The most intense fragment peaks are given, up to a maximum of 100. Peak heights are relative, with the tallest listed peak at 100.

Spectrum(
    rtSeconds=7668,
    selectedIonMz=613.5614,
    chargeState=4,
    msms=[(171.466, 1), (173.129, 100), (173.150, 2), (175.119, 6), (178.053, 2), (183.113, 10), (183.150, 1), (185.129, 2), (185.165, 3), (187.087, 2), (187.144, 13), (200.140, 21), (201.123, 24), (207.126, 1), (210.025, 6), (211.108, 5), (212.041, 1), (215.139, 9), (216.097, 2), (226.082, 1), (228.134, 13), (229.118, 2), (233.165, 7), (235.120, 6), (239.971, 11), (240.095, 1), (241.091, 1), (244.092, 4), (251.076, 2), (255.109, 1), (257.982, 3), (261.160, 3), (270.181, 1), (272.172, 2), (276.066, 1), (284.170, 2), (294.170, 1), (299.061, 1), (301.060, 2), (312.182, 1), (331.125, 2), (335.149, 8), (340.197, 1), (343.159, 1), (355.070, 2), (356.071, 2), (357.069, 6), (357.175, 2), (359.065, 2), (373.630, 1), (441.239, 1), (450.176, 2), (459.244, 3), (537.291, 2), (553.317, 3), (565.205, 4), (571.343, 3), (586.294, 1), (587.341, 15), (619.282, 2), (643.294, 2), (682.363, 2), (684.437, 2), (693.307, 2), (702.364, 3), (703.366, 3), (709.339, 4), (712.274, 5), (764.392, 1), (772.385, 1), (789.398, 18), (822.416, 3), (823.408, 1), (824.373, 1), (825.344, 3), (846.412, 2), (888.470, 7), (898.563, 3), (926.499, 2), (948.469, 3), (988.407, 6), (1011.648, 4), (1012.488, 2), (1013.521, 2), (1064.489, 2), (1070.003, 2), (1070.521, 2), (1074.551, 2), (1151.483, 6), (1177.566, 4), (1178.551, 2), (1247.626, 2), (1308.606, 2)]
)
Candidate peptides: {"TVLNEDFARPSFWVSDFRHK": "90%"}
Elemental formula: C113H163N31O31 | Monoisotopic mass: 2450.2131 Da | Mass error: +1.4 ppm | Backbone bonds with an ion: 9 of 19 | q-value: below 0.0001 | Source protein: Uncharacterized protein (LtaPh_2807600, A0A640KKH6) | Precursor neutral mass: 2450.216 Da | Stretches of unproven order: T1-V2, L3-N4, E5-R9, P10-F12, F17-R18, H19-K20
Ions assigned: a2 (173.129), b2-H2O (183.113), b2 (201.123), int(NE-CO) (216.097), int(NE-H2O) (226.082), int(NE) (244.092), y2 (284.170), y4++ (294.170), int(LNE) (357.175), y4 (587.341), y5 (702.364), y11++ (703.366), y6-NH3 (772.385), y6 (789.398), b14-NH3++ (823.408), y7 (888.470), y16++ (1012.488), y8 (1074.551)
Further peaks fit a co-eluting peptide: NLDIPHYYLFDDC(+57.02)R, charge 3, m/z 614.28; its peaks: y1 (175.119), b2 (228.134), y2 (335.149), b3 (343.159), y3 (450.176), y4 (565.205), y5 (712.274), y8 (1151.483)

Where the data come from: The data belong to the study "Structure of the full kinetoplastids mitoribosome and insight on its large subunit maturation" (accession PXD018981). The study covers Leishmania tarentolae and Trypanosoma cruzi cruzi. Digested with trypsin. Mass spectrometer Q Exactive, fragmentation HCD.